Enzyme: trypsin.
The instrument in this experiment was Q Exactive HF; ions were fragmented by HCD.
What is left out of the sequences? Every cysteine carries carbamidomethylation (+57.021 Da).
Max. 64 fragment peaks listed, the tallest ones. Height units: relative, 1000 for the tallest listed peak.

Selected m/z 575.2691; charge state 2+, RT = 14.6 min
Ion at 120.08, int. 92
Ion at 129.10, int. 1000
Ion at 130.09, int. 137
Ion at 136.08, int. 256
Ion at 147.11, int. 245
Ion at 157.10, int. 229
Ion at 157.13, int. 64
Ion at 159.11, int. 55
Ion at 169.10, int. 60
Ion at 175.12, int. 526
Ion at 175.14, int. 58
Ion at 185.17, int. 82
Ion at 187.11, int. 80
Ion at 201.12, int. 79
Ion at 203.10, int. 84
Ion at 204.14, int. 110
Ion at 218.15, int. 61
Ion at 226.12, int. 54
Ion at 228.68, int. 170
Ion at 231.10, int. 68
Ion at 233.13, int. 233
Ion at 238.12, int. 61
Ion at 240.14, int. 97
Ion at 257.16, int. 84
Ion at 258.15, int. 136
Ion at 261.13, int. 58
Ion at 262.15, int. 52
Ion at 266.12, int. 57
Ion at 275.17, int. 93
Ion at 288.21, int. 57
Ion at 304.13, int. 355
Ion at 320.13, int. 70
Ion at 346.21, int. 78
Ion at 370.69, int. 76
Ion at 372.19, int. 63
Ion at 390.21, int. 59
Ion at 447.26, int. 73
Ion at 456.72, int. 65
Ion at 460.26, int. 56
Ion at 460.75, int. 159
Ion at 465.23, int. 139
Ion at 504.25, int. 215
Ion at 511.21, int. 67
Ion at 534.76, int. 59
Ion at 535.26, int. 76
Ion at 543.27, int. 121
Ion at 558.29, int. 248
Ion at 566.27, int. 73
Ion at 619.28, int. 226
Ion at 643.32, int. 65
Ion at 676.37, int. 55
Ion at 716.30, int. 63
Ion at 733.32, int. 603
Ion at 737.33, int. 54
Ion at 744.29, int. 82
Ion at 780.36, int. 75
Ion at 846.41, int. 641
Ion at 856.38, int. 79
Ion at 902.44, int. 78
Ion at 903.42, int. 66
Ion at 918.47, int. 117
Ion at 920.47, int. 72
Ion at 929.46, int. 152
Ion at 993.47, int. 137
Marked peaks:
129.10 → a2
157.10 → b2
175.12 → y1
233.13 → int(M[Oxidation]L-CO)
240.14 → b3-CH4SO
261.13 → int(M[Oxidation]L)
262.15 → y2
304.13 → b3
390.21 → y3
504.25 → y4
543.27 → precursor-CH4SO(2+)
566.27 → precursor-H2O(2+)
619.28 → y5
733.32 → y6
846.41 → y7
Sequence: GVM[Oxidation]LNDNQSR
Posterior probability: 99%
Chemical formula: C44H76N16O18S | Mass error: -0.7 ppm | Cleavages seen: 8 of 9